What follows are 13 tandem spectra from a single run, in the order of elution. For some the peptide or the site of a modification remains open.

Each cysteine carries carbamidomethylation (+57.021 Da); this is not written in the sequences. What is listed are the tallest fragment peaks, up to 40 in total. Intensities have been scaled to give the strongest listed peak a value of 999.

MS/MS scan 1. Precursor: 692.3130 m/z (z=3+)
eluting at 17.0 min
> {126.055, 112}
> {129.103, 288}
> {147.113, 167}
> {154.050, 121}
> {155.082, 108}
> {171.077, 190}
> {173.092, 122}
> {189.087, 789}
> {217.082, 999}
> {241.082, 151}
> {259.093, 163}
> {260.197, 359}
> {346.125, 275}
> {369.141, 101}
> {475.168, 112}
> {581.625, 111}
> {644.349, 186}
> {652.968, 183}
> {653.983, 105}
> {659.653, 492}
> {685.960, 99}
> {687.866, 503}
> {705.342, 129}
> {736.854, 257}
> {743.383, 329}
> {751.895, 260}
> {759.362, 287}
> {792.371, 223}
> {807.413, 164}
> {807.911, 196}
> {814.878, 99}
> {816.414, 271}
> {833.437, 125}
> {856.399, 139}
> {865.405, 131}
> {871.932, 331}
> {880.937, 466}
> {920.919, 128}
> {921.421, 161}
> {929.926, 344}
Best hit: SEEEQSS(ph)ASVKKDETNVK
Probability correct: 50%
Close rivals: SEEEQSSAS(ph)VKKDETNVK, probability 35%
The fragments leave the site open.
What each peak is, assuming the first:
> {126.055, 112} ?
> {129.103, 288} y1-H2O
> {147.113, 167} y1
> {154.050, 121} ?
> {155.082, 108} ?
> {171.077, 190} ?
> {173.092, 122} ?
> {189.087, 789} a2
> {217.082, 999} b2
> {241.082, 151} EE-H2O internal
> {259.093, 163} EE internal
> {260.197, 359} ?
> {346.125, 275} b3
> {369.141, 101} ?
> {475.168, 112} b4
> {581.625, 111} ?
> {644.349, 186} y12-H3PO4++
> {652.968, 183} ?
> {653.983, 105} ?
> {659.653, 492} prec-H3PO4+++
> {685.960, 99} ?
> {687.866, 503} y13-H3PO4++
> {705.342, 129} y6
> {736.854, 257} y13++
> {743.383, 329} ?
> {751.895, 260} y14-H3PO4++
> {759.362, 287} ?
> {792.371, 223} y14-NH3++
> {807.413, 164} ?
> {807.911, 196} ?
> {814.878, 99} ?
> {816.414, 271} y7-NH3
> {833.437, 125} y7
> {856.399, 139} y15-H2O++
> {865.405, 131} y15++
> {871.932, 331} ?
> {880.937, 466} y16-H3PO4++
> {920.919, 128} y16-H2O++
> {921.421, 161} y16-NH3++
> {929.926, 344} y16++

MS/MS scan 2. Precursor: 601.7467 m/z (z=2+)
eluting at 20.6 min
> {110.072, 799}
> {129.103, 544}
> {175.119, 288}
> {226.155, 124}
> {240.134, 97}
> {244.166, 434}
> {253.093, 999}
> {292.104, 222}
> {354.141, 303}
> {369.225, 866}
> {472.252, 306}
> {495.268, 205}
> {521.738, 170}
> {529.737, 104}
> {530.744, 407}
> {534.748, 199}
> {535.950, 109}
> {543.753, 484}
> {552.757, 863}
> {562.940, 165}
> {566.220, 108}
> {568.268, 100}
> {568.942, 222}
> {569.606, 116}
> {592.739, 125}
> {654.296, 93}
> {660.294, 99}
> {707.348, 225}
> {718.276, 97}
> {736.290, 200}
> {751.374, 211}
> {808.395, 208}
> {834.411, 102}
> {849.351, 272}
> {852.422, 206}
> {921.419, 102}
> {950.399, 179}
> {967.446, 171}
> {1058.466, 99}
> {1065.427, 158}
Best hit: HDTPDTS(ph)PPR
Probability correct: 90%
Close rivals: HDTPDT(ph)SPPR, probability 10%
The fragments leave the site open.
Calculated monoisotopic mass: 1201.4765 Da; Precursor mass error: +2.0 ppm; Intensity explained: 53%
What each peak is, assuming the first:
> {110.072, 799} immonium H
> {129.103, 544} ?
> {175.119, 288} y1
> {226.155, 124} ?
> {240.134, 97} ?
> {244.166, 434} ?
> {253.093, 999} b2
> {292.104, 222} ?
> {354.141, 303} b3
> {369.225, 866} y3
> {472.252, 306} ?
> {495.268, 205} ?
> {521.738, 170} ?
> {529.737, 104} ?
> {530.744, 407} ?
> {534.748, 199} ?
> {535.950, 109} ?
> {543.753, 484} ?
> {552.757, 863} prec-H3PO4++
> {562.940, 165} ?
> {566.220, 108} b5
> {568.268, 100} ?
> {568.942, 222} ?
> {569.606, 116} ?
> {592.739, 125} prec-H2O++
> {654.296, 93} ?
> {660.294, 99} ?
> {707.348, 225} ?
> {718.276, 97} ?
> {736.290, 200} b7-H3PO4
> {751.374, 211} y7-H3PO4
> {808.395, 208} ?
> {834.411, 102} ?
> {849.351, 272} y7
> {852.422, 206} y8-H3PO4
> {921.419, 102} ?
> {950.399, 179} y8
> {967.446, 171} y9-H3PO4
> {1058.466, 99} ?
> {1065.427, 158} y9

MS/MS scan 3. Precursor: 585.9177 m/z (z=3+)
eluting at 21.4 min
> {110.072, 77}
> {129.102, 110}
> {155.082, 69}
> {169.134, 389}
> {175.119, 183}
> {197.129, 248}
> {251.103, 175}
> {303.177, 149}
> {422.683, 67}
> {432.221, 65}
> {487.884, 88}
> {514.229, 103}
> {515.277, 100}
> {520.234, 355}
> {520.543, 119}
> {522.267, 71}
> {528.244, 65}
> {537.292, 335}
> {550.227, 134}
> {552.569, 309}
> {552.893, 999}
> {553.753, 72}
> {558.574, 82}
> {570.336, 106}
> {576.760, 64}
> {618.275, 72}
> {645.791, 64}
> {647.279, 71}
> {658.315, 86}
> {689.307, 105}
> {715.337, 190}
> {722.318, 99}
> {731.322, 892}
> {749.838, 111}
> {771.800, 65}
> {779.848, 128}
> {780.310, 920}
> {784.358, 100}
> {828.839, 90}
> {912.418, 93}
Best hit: VPPEEGHQS(ph)GPEEQR
Probability correct: 99%
Calculated monoisotopic mass: 1754.7261 Da; Precursor mass error: +2.9 ppm; Intensity explained: 68%
What each peak is:
> {110.072, 77} immonium H
> {129.102, 110} ?
> {155.082, 69} GP internal
> {169.134, 389} a2
> {175.119, 183} y1
> {197.129, 248} b2
> {251.103, 175} ?
> {303.177, 149} y2
> {422.683, 67} ?
> {432.221, 65} y3
> {487.884, 88} ?
> {514.229, 103} ?
> {515.277, 100} ?
> {520.234, 355} ?
> {520.543, 119} y13+++
> {522.267, 71} ?
> {528.244, 65} ?
> {537.292, 335} ?
> {550.227, 134} PEEGH internal
> {552.569, 309} ?
> {552.893, 999} y14+++
> {553.753, 72} y10-H3PO4++
> {558.574, 82} ?
> {570.336, 106} ?
> {576.760, 64} ?
> {618.275, 72} y11-H3PO4++
> {645.791, 64} ?
> {647.279, 71} PPEEGH internal
> {658.315, 86} y5
> {689.307, 105} ?
> {715.337, 190} y6
> {722.318, 99} ?
> {731.322, 892} y13-H3PO4++
> {749.838, 111} ?
> {771.800, 65} y13-NH3++
> {779.848, 128} y14-H3PO4++
> {780.310, 920} y13++
> {784.358, 100} y7-H3PO4
> {828.839, 90} y14++
> {912.418, 93} y8-H3PO4

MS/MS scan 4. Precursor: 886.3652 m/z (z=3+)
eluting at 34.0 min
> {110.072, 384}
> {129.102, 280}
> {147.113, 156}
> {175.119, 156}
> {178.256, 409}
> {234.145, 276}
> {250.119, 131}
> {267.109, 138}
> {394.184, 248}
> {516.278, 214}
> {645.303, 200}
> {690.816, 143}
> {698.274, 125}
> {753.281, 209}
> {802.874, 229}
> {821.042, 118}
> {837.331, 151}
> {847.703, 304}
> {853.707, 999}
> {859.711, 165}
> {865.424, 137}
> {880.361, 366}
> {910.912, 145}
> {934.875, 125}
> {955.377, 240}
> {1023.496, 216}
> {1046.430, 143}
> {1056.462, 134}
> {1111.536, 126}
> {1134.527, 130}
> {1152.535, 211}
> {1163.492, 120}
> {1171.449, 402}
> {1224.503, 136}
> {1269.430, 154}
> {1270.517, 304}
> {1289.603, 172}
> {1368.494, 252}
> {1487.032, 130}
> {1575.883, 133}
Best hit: (pyro)-QRGS(ph)ETDTDSEVHESASDKDSVSK
Probability correct: 80%
Close rivals: (pyro)-QRGSET(ph)DTDSEVHESASDKDSVSK, probability 5%
The fragments leave the site open.
What each peak is, assuming the first:
> {110.072, 384} immonium H
> {129.102, 280} y1-H2O
> {147.113, 156} y1
> {175.119, 156} ?
> {178.256, 409} ?
> {234.145, 276} y2
> {250.119, 131} ?
> {267.109, 138} HE internal
> {394.184, 248} b4-H3PO4
> {516.278, 214} ?
> {645.303, 200} y12++
> {690.816, 143} ?
> {698.274, 125} ?
> {753.281, 209} b13++
> {802.874, 229} y15++
> {821.042, 118} ?
> {837.331, 151} ?
> {847.703, 304} ?
> {853.707, 999} prec-H3PO4+++
> {859.711, 165} ?
> {865.424, 137} y8
> {880.361, 366} prec-H2O+++
> {910.912, 145} y17++
> {934.875, 125} ?
> {955.377, 240} b9-H3PO4
> {1023.496, 216} y10
> {1046.430, 143} ?
> {1056.462, 134} ?
> {1111.536, 126} ?
> {1134.527, 130} y11-H2O
> {1152.535, 211} y11
> {1163.492, 120} b22-H3PO4++
> {1171.449, 402} b11-H3PO4
> {1224.503, 136} ?
> {1269.430, 154} b11
> {1270.517, 304} b12-H3PO4
> {1289.603, 172} y12
> {1368.494, 252} b12
> {1487.032, 130} ?
> {1575.883, 133} ?

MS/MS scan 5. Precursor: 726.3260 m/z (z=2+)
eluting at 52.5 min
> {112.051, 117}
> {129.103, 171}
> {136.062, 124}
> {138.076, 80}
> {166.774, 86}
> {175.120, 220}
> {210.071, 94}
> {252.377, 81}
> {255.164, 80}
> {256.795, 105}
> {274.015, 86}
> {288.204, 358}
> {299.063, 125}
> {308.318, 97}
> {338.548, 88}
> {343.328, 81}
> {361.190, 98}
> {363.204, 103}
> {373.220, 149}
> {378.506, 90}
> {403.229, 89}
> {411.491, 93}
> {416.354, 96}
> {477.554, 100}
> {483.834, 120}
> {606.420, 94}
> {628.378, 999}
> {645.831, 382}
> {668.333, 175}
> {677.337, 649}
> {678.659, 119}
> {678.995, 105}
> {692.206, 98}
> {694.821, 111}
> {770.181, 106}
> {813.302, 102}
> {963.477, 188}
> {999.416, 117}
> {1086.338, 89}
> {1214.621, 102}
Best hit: (pyro)-QPS(ph)IASQHHDIR
Probability correct: 85%
Calculated monoisotopic mass: 1450.6354 Da; Precursor mass error: +1.4 ppm; Intensity explained: 13%
What each peak is:
> {112.051, 117} ?
> {129.103, 171} ?
> {136.062, 124} ?
> {138.076, 80} ?
> {166.774, 86} ?
> {175.120, 220} y1
> {210.071, 94} ?
> {252.377, 81} ?
> {255.164, 80} ?
> {256.795, 105} ?
> {274.015, 86} ?
> {288.204, 358} y2
> {299.063, 125} ?
> {308.318, 97} ?
> {338.548, 88} ?
> {343.328, 81} ?
> {361.190, 98} ?
> {363.204, 103} ?
> {373.220, 149} ?
> {378.506, 90} ?
> {403.229, 89} y3
> {411.491, 93} ?
> {416.354, 96} ?
> {477.554, 100} ?
> {483.834, 120} ?
> {606.420, 94} ?
> {628.378, 999} ?
> {645.831, 382} ?
> {668.333, 175} ?
> {677.337, 649} ?
> {678.659, 119} ?
> {678.995, 105} ?
> {692.206, 98} ?
> {694.821, 111} ?
> {770.181, 106} ?
> {813.302, 102} ?
> {963.477, 188} y8
> {999.416, 117} ?
> {1086.338, 89} ?
> {1214.621, 102} ?

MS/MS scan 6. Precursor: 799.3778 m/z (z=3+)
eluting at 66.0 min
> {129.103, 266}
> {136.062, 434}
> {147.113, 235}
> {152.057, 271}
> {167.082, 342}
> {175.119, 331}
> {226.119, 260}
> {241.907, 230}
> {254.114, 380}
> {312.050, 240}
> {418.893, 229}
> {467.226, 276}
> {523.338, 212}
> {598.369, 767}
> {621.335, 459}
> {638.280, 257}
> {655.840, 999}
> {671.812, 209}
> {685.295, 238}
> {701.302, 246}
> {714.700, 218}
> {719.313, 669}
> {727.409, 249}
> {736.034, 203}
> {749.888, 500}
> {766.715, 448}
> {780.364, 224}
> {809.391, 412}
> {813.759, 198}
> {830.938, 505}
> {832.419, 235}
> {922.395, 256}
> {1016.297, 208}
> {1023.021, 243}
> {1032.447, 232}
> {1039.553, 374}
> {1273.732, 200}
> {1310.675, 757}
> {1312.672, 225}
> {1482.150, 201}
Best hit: SS(ph)PPATDPGPVPSSPSQEPPTKR
Probability correct: 65%
Close rivals: S(ph)SPPATDPGPVPSSPSQEPPTKR, probability 20%
The fragments leave the site open.
What each peak is, assuming the first:
> {129.103, 266} ?
> {136.062, 434} ?
> {147.113, 235} ?
> {152.057, 271} ?
> {167.082, 342} ?
> {175.119, 331} y1
> {226.119, 260} ?
> {241.907, 230} ?
> {254.114, 380} b3-H3PO4
> {312.050, 240} ?
> {418.893, 229} ?
> {467.226, 276} ?
> {523.338, 212} ?
> {598.369, 767} y5
> {621.335, 459} ?
> {638.280, 257} b7-H3PO4
> {655.840, 999} y12++
> {671.812, 209} ?
> {685.295, 238} ?
> {701.302, 246} ?
> {714.700, 218} y21+++
> {719.313, 669} ?
> {727.409, 249} y6
> {736.034, 203} ?
> {749.888, 500} ?
> {766.715, 448} prec-H3PO4+++
> {780.364, 224} ?
> {809.391, 412} ?
> {813.759, 198} ?
> {830.938, 505} y16++
> {832.419, 235} ?
> {922.395, 256} ?
> {1016.297, 208} ?
> {1023.021, 243} y20++
> {1032.447, 232} ?
> {1039.553, 374} y9
> {1273.732, 200} ?
> {1310.675, 757} y12
> {1312.672, 225} ?
> {1482.150, 201} ?

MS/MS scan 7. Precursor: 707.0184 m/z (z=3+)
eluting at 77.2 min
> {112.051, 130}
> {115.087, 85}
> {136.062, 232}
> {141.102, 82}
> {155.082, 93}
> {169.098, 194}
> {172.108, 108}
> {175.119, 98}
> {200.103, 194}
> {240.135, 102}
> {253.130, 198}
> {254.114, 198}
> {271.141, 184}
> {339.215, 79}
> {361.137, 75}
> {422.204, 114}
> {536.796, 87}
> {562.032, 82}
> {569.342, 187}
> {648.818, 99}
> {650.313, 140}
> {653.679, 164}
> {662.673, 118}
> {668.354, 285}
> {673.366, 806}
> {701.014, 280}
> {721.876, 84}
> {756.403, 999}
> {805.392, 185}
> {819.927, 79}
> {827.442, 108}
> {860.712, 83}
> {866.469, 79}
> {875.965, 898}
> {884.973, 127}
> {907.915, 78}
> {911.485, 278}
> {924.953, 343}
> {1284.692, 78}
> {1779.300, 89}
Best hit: QAAPAAPS(ph)PPERPAEPVTPR
Probability correct: 90%
Calculated monoisotopic mass: 2118.0259 Da; Precursor mass error: +3.5 ppm; Intensity explained: 71%
What each peak is:
> {112.051, 130} ?
> {115.087, 85} ?
> {136.062, 232} ?
> {141.102, 82} AP-CO internal
> {155.082, 93} ?
> {169.098, 194} AP internal
> {172.108, 108} a2
> {175.119, 98} y1
> {200.103, 194} b2
> {240.135, 102} AAP internal
> {253.130, 198} b3-H2O
> {254.114, 198} b3-NH3
> {271.141, 184} b3
> {339.215, 79} ?
> {361.137, 75} ?
> {422.204, 114} b5-NH3
> {536.796, 87} ?
> {562.032, 82} ?
> {569.342, 187} y5
> {648.818, 99} ?
> {650.313, 140} ?
> {653.679, 164} ?
> {662.673, 118} ?
> {668.354, 285} ?
> {673.366, 806} y12++
> {701.014, 280} prec-H2O+++
> {721.876, 84} ?
> {756.403, 999} y14-H3PO4++
> {805.392, 185} y14++
> {819.927, 79} ?
> {827.442, 108} y16-H3PO4++
> {860.712, 83} ?
> {866.469, 79} y8
> {875.965, 898} y17-H3PO4++
> {884.973, 127} ?
> {907.915, 78} ?
> {911.485, 278} y18-H3PO4++
> {924.953, 343} y17++
> {1284.692, 78} ?
> {1779.300, 89} ?

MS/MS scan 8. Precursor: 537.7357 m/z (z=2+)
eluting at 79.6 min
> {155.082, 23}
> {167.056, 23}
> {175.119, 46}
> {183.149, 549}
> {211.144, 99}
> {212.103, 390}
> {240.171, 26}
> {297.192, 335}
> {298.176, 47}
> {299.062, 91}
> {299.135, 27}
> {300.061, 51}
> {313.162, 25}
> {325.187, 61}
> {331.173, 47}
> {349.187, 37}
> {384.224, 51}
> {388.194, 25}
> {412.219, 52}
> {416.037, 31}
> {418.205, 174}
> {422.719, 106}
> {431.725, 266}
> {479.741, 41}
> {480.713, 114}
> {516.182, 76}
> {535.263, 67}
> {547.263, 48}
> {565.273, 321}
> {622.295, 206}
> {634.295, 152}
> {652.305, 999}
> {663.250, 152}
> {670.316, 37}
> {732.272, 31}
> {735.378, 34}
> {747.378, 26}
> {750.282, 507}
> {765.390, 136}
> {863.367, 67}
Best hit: GGPISFS(ph)SSR
Probability correct: 35%
Close rivals: GGPISFSSS(ph)R, probability 35%; GGPISFSS(ph)SR, probability 30%
The fragments leave the site open.
What each peak is, assuming the first:
> {155.082, 23} GP internal
> {167.056, 23} ?
> {175.119, 46} y1
> {183.149, 549} PI-CO internal
> {211.144, 99} PI internal
> {212.103, 390} b3
> {240.171, 26} ?
> {297.192, 335} a4
> {298.176, 47} PIS internal
> {299.062, 91} ?
> {299.135, 27} ?
> {300.061, 51} ?
> {313.162, 25} ?
> {325.187, 61} b4
> {331.173, 47} y3-H2O
> {349.187, 37} y3
> {384.224, 51} a5
> {388.194, 25} ?
> {412.219, 52} b5
> {416.037, 31} ?
> {418.205, 174} y4-H3PO4
> {422.719, 106} ?
> {431.725, 266} y8-H3PO4++
> {479.741, 41} ?
> {480.713, 114} y8++
> {516.182, 76} y4
> {535.263, 67} ?
> {547.263, 48} ?
> {565.273, 321} y5-H3PO4
> {622.295, 206} ?
> {634.295, 152} ?
> {652.305, 999} y6-H3PO4
> {663.250, 152} y5
> {670.316, 37} ?
> {732.272, 31} y6-H2O
> {735.378, 34} ?
> {747.378, 26} ?
> {750.282, 507} y6
> {765.390, 136} y7-H3PO4
> {863.367, 67} y7

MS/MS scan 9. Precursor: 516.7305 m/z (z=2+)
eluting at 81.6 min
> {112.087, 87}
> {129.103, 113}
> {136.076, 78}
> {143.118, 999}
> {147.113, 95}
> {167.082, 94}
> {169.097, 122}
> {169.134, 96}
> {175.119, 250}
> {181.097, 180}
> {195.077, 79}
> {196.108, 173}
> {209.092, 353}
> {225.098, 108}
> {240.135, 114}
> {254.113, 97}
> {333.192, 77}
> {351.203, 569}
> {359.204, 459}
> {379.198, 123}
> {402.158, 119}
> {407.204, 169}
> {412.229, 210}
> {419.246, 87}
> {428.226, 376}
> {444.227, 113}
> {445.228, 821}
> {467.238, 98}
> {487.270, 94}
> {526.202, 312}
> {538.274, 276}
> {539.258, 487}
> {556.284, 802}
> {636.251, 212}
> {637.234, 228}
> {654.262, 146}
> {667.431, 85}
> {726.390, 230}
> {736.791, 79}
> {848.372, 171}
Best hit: (pyro)-QPGIQS(ph)PSR
Probability correct: 98%
Calculated monoisotopic mass: 1031.4437 Da; Precursor mass error: +2.6 ppm; Intensity explained: 48%
What each peak is:
> {112.087, 87} immonium R-NH3
> {129.103, 113} ?
> {136.076, 78} ?
> {143.118, 999} ?
> {147.113, 95} ?
> {167.082, 94} ?
> {169.097, 122} ?
> {169.134, 96} ?
> {175.119, 250} y1
> {181.097, 180} a2
> {195.077, 79} ?
> {196.108, 173} ?
> {209.092, 353} b2
> {225.098, 108} ?
> {240.135, 114} ?
> {254.113, 97} ?
> {333.192, 77} ?
> {351.203, 569} a4
> {359.204, 459} y3
> {379.198, 123} b4
> {402.158, 119} ?
> {407.204, 169} ?
> {412.229, 210} y8-H3PO4++
> {419.246, 87} ?
> {428.226, 376} y4-H3PO4
> {444.227, 113} ?
> {445.228, 821} ?
> {467.238, 98} ?
> {487.270, 94} ?
> {526.202, 312} y4
> {538.274, 276} ?
> {539.258, 487} ?
> {556.284, 802} y5-H3PO4
> {636.251, 212} y5-H2O
> {637.234, 228} y5-NH3
> {654.262, 146} y5
> {667.431, 85} ?
> {726.390, 230} y7-H3PO4
> {736.791, 79} ?
> {848.372, 171} ?

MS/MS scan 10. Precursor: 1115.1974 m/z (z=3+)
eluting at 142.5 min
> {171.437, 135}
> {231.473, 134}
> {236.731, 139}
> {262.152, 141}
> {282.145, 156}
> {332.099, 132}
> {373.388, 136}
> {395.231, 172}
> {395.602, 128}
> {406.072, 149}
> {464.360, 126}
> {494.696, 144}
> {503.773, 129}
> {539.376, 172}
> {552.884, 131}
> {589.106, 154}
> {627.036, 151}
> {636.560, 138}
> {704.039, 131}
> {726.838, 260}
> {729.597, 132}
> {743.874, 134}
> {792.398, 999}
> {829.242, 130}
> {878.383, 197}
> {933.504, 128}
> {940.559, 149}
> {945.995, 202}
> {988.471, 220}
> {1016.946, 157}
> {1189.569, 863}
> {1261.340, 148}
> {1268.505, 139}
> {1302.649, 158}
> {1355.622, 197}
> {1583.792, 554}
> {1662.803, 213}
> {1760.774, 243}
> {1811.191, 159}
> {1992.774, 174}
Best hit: TPASSSETARPSNS(ph)PPLPPSLPLTGTAEEESR
Probability correct: 65%
Close rivals: TPASSSETARPS(ph)NSPPLPPSLPLTGTAEEESR, probability 15%; T(ph)PASSSETARPSNSPPLPPSLPLTGTAEEESR, probability 5%
The fragments leave the site open.
What each peak is, assuming the first:
> {171.437, 135} ?
> {231.473, 134} ?
> {236.731, 139} ?
> {262.152, 141} y2
> {282.145, 156} PPS internal
> {332.099, 132} ?
> {373.388, 136} ?
> {395.231, 172} LPPS internal
> {395.602, 128} ?
> {406.072, 149} ?
> {464.360, 126} ?
> {494.696, 144} ?
> {503.773, 129} ?
> {539.376, 172} ?
> {552.884, 131} ?
> {589.106, 154} ?
> {627.036, 151} ?
> {636.560, 138} ?
> {704.039, 131} ?
> {726.838, 260} b15-H3PO4++
> {729.597, 132} ?
> {743.874, 134} y14++
> {792.398, 999} y15++
> {829.242, 130} ?
> {878.383, 197} y8
> {933.504, 128} ?
> {940.559, 149} ?
> {945.995, 202} y18++
> {988.471, 220} b10
> {1016.946, 157} ?
> {1189.569, 863} y11
> {1261.340, 148} ?
> {1268.505, 139} ?
> {1302.649, 158} y12
> {1355.622, 197} b14-H3PO4
> {1583.792, 554} y15
> {1662.803, 213} b17-H3PO4
> {1760.774, 243} b17
> {1811.191, 159} ?
> {1992.774, 174} ?

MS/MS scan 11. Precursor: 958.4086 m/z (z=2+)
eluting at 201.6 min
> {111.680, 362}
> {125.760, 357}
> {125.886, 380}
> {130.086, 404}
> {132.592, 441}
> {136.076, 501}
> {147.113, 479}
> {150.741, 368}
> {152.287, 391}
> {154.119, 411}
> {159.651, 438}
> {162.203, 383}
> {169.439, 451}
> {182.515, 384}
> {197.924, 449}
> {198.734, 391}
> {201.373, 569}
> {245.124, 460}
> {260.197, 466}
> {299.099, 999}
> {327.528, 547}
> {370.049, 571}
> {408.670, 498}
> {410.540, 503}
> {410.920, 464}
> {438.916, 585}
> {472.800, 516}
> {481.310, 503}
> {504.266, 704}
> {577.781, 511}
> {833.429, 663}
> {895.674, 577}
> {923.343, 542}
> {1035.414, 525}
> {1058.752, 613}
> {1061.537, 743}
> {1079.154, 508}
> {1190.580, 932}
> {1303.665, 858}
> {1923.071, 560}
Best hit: NDS(ph)SELEDLSELEDLK
Probability correct: 85%
Close rivals: NDSS(ph)ELEDLSELEDLK, probability 15%
The fragments leave the site open.
Calculated monoisotopic mass: 1914.7983 Da; Precursor mass error: +2.3 ppm; Intensity explained: 30%
What each peak is, assuming the first:
> {111.680, 362} ?
> {125.760, 357} ?
> {125.886, 380} ?
> {130.086, 404} y1-NH3
> {132.592, 441} ?
> {136.076, 501} ?
> {147.113, 479} y1
> {150.741, 368} ?
> {152.287, 391} ?
> {154.119, 411} ?
> {159.651, 438} ?
> {162.203, 383} ?
> {169.439, 451} ?
> {182.515, 384} ?
> {197.924, 449} ?
> {198.734, 391} ?
> {201.373, 569} ?
> {245.124, 460} ?
> {260.197, 466} y2
> {299.099, 999} b3-H3PO4
> {327.528, 547} ?
> {370.049, 571} ?
> {408.670, 498} ?
> {410.540, 503} ?
> {410.920, 464} ?
> {438.916, 585} ?
> {472.800, 516} ?
> {481.310, 503} ?
> {504.266, 704} y4
> {577.781, 511} ?
> {833.429, 663} y7
> {895.674, 577} ?
> {923.343, 542} ?
> {1035.414, 525} ?
> {1058.752, 613} ?
> {1061.537, 743} y9
> {1079.154, 508} ?
> {1190.580, 932} y10
> {1303.665, 858} y11
> {1923.071, 560} ?

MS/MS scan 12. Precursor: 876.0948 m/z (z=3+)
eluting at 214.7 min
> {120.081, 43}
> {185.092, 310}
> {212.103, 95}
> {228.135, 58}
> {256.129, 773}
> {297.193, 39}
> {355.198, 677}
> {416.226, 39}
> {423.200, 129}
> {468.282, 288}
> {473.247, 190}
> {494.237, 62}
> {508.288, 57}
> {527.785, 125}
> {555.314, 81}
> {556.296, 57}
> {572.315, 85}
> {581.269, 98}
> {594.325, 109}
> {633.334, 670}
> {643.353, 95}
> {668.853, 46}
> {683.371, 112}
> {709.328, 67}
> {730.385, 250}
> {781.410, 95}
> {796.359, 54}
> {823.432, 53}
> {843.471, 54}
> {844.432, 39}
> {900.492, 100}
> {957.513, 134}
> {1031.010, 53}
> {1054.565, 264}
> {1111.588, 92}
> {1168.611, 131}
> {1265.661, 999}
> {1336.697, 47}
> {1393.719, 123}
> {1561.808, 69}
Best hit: (ac)-AAAVLSGASAGS(ph)PAGAPGGPGGLSAVGSGPR
Probability correct: 85%
Close rivals: (ac)-AAAVLSGAS(ph)AGSPAGAPGGPGGLSAVGSGPR, probability 10%
The fragments leave the site open.
Calculated monoisotopic mass: 2625.2548 Da; Precursor mass error: +3.0 ppm; Intensity explained: 94%
What each peak is, assuming the first:
> {120.081, 43} ?
> {185.092, 310} b2
> {212.103, 95} PGG internal
> {228.135, 58} a3
> {256.129, 773} b3
> {297.193, 39} ?
> {355.198, 677} b4
> {416.226, 39} y4
> {423.200, 129} PGGPGG internal
> {468.282, 288} b5
> {473.247, 190} y5
> {494.237, 62} ?
> {508.288, 57} ?
> {527.785, 125} y12++
> {555.314, 81} b6
> {556.296, 57} y13++
> {572.315, 85} y6
> {581.269, 98} ?
> {594.325, 109} b7-H2O
> {633.334, 670} y15++
> {643.353, 95} y7
> {668.853, 46} y16++
> {683.371, 112} b8
> {709.328, 67} ?
> {730.385, 250} y8
> {781.410, 95} y19++
> {796.359, 54} ?
> {823.432, 53} b10-H2O
> {843.471, 54} y9
> {844.432, 39} y21-H3PO4++
> {900.492, 100} y10
> {957.513, 134} y11
> {1031.010, 53} y26-H3PO4++
> {1054.565, 264} y12
> {1111.588, 92} y13
> {1168.611, 131} y14
> {1265.661, 999} y15
> {1336.697, 47} y16
> {1393.719, 123} y17
> {1561.808, 69} y19

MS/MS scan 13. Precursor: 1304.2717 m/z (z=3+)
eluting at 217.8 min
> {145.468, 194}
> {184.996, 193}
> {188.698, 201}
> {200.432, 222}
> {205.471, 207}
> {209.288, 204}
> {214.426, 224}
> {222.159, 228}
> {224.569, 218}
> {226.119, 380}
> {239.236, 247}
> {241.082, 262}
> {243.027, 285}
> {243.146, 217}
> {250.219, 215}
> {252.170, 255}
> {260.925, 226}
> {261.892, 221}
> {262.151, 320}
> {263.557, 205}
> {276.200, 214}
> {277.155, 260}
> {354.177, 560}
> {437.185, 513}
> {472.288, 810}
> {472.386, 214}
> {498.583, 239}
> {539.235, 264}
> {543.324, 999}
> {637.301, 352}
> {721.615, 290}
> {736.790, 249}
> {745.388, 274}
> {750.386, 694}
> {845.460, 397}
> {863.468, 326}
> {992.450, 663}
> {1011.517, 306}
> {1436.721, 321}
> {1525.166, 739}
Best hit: VLTCYLLPQQPLPSLEDAGQQSS(ph)PSESCSDAPLSR
Probability correct: 70%
Close rivals: VLTCYLLPQQPLPSLEDAGQQS(ph)SPSESCSDAPLSR, probability 10%; VLTCYLLPQQPLPSLEDAGQQSSPS(ph)ESCSDAPLSR, probability 10%
The fragments leave the site open.
What each peak is, assuming the first:
> {145.468, 194} ?
> {184.996, 193} ?
> {188.698, 201} ?
> {200.432, 222} ?
> {205.471, 207} ?
> {209.288, 204} ?
> {214.426, 224} ?
> {222.159, 228} ?
> {224.569, 218} ?
> {226.119, 380} ?
> {239.236, 247} ?
> {241.082, 262} ?
> {243.027, 285} ?
> {243.146, 217} ?
> {250.219, 215} ?
> {252.170, 255} ?
> {260.925, 226} ?
> {261.892, 221} ?
> {262.151, 320} y2
> {263.557, 205} ?
> {276.200, 214} ?
> {277.155, 260} ?
> {354.177, 560} PQQ internal
> {437.185, 513} CYL internal
> {472.288, 810} y4
> {472.386, 214} ?
> {498.583, 239} ?
> {539.235, 264} ?
> {543.324, 999} y5
> {637.301, 352} b5
> {721.615, 290} ?
> {736.790, 249} y13++
> {745.388, 274} y7
> {750.386, 694} b6
> {845.460, 397} b7-H2O
> {863.468, 326} b7
> {992.450, 663} y9
> {1011.517, 306} ?
> {1436.721, 321} ?
> {1525.166, 739} ?

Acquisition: The specimen is from Mus musculus. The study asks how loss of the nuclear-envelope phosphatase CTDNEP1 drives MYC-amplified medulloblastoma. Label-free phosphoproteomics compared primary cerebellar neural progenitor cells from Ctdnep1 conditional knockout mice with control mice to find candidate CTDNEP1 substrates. The sample: material: cerebellar neural progenitor cells (primary culture); extract: phosphopeptides. Digestion protease: trypsin. Instrument | LTQ Orbitrap Elite.